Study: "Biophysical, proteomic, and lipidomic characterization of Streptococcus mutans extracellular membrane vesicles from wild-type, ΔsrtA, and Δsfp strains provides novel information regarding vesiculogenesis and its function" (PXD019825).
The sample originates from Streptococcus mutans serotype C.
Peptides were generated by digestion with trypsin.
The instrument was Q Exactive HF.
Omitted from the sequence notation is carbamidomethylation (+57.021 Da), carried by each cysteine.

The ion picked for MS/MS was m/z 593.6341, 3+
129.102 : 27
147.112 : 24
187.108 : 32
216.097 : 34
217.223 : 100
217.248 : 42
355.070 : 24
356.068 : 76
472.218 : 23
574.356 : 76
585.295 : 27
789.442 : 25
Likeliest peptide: SQQQLFEESQGASVLK
ID confidence: 0.90
Modifications: none; Calculated monoisotopic mass: 1777.8846 Da; Precursor error: -2.3 ppm; Intensity explained: 53%; Bonds covered: 6 of 15; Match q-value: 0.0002; Protein: Extracellular solute-binding protein (IGS65_008825, A0AAX1K1Z1); Taxon: Streptococcus mutans
Peak labels: y(1)-H2O 129.102, y(1) 147.112, int(SV) 187.108, b(2) 216.097, b(4) 472.218, y(6) 574.356, b(5) 585.295, y(8) 789.442